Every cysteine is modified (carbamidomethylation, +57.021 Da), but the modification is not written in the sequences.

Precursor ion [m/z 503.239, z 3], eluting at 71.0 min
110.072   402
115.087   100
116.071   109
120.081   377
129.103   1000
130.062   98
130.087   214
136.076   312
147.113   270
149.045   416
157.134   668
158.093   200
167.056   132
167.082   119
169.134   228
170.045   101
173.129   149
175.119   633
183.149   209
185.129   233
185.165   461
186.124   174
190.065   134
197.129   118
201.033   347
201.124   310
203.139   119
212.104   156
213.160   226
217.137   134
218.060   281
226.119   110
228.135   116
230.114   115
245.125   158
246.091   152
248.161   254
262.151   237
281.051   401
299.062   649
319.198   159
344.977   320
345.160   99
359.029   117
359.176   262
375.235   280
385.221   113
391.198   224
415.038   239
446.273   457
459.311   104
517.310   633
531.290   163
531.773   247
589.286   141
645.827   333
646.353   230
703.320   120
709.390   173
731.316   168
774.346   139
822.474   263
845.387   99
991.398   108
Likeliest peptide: GCIDREMEAALSR (secure, 99%)
Elemental formula: C59H102N20O22S2 | Theoretical neutral mass: 1506.6919 Da | Intensity explained: 28% | Cleavages seen: 10 of 12 | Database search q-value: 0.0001 | Protein: Epiplakin (Eppk1, Q8R0W0) | Protein positions: 1075-1087 | Neutral mass: 1506.695 Da
Ion assignments:
  158.093 y1-NH3+
  175.119 y1+
  190.065 a2+
  218.060 b2+
  245.125 y2-NH3+
  262.151 y2+
  375.235 y3+
  385.221 IDR internal
  446.273 y4+
  517.310 y5+
  531.773 y9++
  589.286 y10++
  645.827 y11++
  646.353 y6+
  703.320 a6+
  731.316 b6+
  991.398 b8+

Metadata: Species: Mus musculus. Peptides were generated by digestion with trypsin. Instrument = Q Exactive HF; fragmentation = HCD.